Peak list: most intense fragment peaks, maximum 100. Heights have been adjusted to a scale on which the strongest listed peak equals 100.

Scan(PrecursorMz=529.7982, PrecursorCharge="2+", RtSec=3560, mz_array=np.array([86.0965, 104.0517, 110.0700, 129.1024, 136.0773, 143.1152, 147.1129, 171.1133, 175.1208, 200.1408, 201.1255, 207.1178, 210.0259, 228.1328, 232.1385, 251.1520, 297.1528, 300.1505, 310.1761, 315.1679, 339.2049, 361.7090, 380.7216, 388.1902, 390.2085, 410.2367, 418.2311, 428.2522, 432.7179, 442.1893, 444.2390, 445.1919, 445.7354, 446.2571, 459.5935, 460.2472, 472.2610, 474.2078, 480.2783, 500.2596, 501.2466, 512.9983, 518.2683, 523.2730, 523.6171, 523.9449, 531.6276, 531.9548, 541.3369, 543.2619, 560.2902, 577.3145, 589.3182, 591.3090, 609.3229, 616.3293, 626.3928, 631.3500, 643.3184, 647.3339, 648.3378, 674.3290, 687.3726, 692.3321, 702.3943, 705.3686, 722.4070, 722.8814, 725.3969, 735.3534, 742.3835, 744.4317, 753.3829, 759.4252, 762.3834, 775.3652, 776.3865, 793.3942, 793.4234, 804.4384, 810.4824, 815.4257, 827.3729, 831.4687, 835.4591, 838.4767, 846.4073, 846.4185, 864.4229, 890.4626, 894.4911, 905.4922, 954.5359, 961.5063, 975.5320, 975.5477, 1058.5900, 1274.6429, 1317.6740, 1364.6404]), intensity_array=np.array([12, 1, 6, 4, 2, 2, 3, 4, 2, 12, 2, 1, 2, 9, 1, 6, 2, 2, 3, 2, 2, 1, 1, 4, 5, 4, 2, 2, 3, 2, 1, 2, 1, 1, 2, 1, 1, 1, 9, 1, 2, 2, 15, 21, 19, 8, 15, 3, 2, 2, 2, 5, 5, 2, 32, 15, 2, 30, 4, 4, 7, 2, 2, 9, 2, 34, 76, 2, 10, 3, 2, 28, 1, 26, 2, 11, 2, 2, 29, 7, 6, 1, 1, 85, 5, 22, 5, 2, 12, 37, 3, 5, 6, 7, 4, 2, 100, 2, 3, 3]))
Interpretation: NLSLLQGTGR (near certain)
Mods: none | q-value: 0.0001 | Residues the ladder does not order: N1-L2, G7-T8
Identified fragments:
immonium L/I 86.0965
y1+ 175.1208
a2+ 200.1408
b2+ 228.1328
y2+ 232.1385
b3-H2O+ 297.1528
b3+ 315.1679
y4+ 390.2085
b4-H2O+ 410.2367
b4+ 428.2522
y5-H2O+ 500.2596
y5-NH3+ 501.2466
y5+ 518.2683
b5+ 541.3369
y6+ 631.3500
y7+ 744.4317
y8+ 831.4687
parent+ 1058.5900

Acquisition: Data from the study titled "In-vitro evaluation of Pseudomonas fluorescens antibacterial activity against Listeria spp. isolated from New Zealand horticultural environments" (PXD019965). The sample comes from Pseudomonas fluorescens. Experimental condition: material: cells; medium: BHI broth; time: 24 h growth; extract: whole-cell lysate, tryptic digest. Peptides were produced with trypsin as the protease. The instrument was TripleTOF 6600.